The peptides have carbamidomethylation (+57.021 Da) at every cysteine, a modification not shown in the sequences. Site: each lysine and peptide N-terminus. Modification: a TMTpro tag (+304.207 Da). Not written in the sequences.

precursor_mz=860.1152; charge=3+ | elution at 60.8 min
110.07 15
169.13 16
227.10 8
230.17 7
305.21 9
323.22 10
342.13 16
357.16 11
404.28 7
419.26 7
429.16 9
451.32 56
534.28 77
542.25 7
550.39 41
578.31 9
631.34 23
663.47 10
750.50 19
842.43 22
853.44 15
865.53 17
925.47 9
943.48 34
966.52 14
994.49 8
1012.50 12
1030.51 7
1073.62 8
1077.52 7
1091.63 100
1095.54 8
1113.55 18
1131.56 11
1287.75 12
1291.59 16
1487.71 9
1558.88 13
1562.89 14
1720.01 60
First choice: NDPPNTSTCPVPEDSLVK
P(correct): 99%
Mods: only the fixed ones
Precursor error: -0.2 ppm
Share of listed intensity explained: 74%
Protein: GPRIN family member 3 (Gprin3, A0ABK0LZG4)
Neutral mass: 2577.324 Da
Fragment assignments: {"y7": 1091.63, "b2": 534.28, "y1": 451.32, "y2": 550.39, "b6": 943.48, "b3": 631.34, "b5": 842.43, "y4": 750.50, "b8-H2O": 1113.55, "y5": 865.53, "b9": 1291.59, "PED internal": 342.13, "y9": 1287.75, "b7-H2O": 1012.50, "CPV internal": 357.16, "b8": 1131.56, "y3": 663.47, "b11": 1487.71, "b6-H2O": 925.47, "whole tag": 305.21, "PEDS internal": 429.16, "PE internal": 227.10, "y7-H2O": 1073.62, "b1": 419.26, "PEDSL internal": 542.25, "b7": 1030.51}

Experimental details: The sample was prepared from Rattus norvegicus. Proteins were digested with trypsin. Analysis was carried out on Q Exactive HF.